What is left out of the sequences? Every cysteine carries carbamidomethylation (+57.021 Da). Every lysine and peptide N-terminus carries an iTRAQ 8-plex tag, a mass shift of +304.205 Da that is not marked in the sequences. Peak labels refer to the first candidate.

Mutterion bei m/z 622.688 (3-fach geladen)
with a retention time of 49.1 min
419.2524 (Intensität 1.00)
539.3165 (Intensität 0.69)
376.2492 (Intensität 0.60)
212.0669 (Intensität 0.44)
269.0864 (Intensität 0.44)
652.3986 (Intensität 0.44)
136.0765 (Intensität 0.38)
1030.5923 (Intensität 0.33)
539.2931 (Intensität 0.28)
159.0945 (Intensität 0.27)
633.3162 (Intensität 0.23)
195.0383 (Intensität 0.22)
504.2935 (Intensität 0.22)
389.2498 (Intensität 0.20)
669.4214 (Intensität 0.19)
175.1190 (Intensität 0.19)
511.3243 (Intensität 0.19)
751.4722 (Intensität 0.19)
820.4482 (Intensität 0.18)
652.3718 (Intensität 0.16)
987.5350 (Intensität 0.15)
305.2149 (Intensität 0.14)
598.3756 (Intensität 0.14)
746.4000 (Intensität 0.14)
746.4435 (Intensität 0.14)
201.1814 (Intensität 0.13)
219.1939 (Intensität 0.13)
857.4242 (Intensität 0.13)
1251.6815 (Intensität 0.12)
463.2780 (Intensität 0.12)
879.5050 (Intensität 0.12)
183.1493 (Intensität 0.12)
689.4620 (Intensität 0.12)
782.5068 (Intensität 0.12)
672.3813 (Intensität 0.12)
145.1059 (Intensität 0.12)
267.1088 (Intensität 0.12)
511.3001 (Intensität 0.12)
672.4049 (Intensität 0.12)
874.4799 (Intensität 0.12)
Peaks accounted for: 175.1190 y_1+ +R | 389.2498 y_3+ +LT | 633.3162 y_5+ +ED | 746.4000 y_6+ +I | 874.4799 y_7+ +Q | 987.5350 y_8+ +L | 376.2492 b_1+ +A | 539.3165 b_2+ +Y | 652.3986 b_3+ +I | 751.4722 b_4+ +V | 857.4242 y_7-NH3+ | 511.3243 a_2+ | 136.0765 imm(Y) | 305.2149 whole tag
Call: AYIVQLQIEDLTR, 99%
Modified residues: only the fixed ones
Calculated mass: 1865.0565 Da
Intensity explained: 40%
Bond coverage: 10 of 12
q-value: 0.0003
Source protein: Splicing factor 1 (SF1, A0ABI8AQ22)
Residues: 94-106
Species: Felis catus

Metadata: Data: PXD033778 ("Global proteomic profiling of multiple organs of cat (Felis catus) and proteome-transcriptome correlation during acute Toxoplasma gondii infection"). The sample was sourced from Felis catus. Tissue lysed in urea/thiourea, trypsin digestion, 8-plex iTRAQ labelling, SCX into 20 fractions, nanoLC on C18, TripleTOF 5600 data-dependent acquisition. The proteins had been digested by trypsin. Measurements were performed with TripleTOF 5600 as the instrument.